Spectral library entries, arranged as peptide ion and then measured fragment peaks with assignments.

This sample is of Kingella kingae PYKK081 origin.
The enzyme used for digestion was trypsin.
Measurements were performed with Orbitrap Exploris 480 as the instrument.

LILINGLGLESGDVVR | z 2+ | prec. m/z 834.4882
129.10 4
136.08 4
172.07 4 int. NG
175.12 9 y1
187.11 4
199.18 54 a2
227.18 73 b2
228.13 4 int. IN
228.31 14
228.34 37
242.15 4
244.09 5
267.24 4
285.16 8 int. ING
295.24 5
340.26 41 b3
341.22 8 int. LIN
373.26 12 y3
398.24 5 int. LING
494.30 4
511.32 5
607.39 4 b6-17
632.34 19 y6
761.38 24 y7
874.47 12 y8
931.48 77 y9
1044.57 15 y10
1045.59 5
1060.57 4
1101.59 50 y11
1198.60 8 y12-17
1215.63 100 y12
1279.21 4
1328.72 39 y13
1441.80 16 y14
Probability correct: 99%

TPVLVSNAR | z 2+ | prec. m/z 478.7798
129.10 11
145.06 13
147.11 6
151.09 4
155.08 6
159.10 5
159.11 39 int. VS-28
169.13 26 int. PV-28
171.11 24 a2
175.12 8 y1
185.16 5
187.11 8 int. VS
197.13 18 int. PV
199.11 21 b2
228.32 28
246.18 3
256.09 7
298.18 12 b3
303.15 4
310.21 7 int. PVL
344.16 4
383.27 3
411.26 5 b4
415.23 4
428.26 6 y8^2
447.23 28 y4
546.30 66 y5
589.23 3
589.33 17
659.38 100 y6
702.42 5
758.45 60 y7
855.51 5 y8
Probability correct: 99%

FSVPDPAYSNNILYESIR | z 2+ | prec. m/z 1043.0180
120.08 3 F immonium
136.08 4 Y immonium
141.10 4 int. PA-28
169.10 10 int. PA
175.12 4 y1
185.09 4 int. PD-28
207.11 3 a2
213.09 13 int. PD
217.10 8 b2-18
228.33 10
235.11 11 b2
284.12 3 int. DPA
310.14 3 int. PDP
312.16 3 int. VPD
316.17 10 b3-18
332.16 6 int. PAY
353.18 2
375.24 7 y3
381.18 11 int. PDPA
419.19 2 int. PAYS
499.22 5
504.28 7 y4
516.24 2
544.24 5 int. PDPAY
630.25 2
667.34 15 y5
780.42 24 y6
893.51 8 y7
925.97 3 y16^2
926.46 3
1007.55 8 y8
1121.60 14 y9
1208.63 47 y10
1371.69 32 y11
1442.73 8 y12
1521.76 10 y13-18
1539.78 100 y13
1654.80 5 y14
1751.87 32 y15
1752.85 11
Probability correct: 99%

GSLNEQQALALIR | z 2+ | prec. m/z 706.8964
120.08 41
127.05 19 b2-18
129.10 49
130.09 18
136.08 19
147.11 28
159.09 22
159.11 21
167.09 27
169.10 26
171.11 20
175.12 19 y1
187.11 25
195.09 52
201.12 29
215.14 15
228.14 16
228.31 82
228.34 100
240.13 23 b3-18
244.17 77
258.14 23 b3
345.21 25
386.20 19
428.22 19
472.33 28 y4
585.42 19 y5
620.29 16
634.28 20
655.80 19
656.45 26 y6
729.34 15
748.37 17
784.50 53 y7
831.42 20
912.56 51 y8
1015.56 32
1041.61 24 y9
1155.63 23 y10
1338.58 79
Probability correct: 99%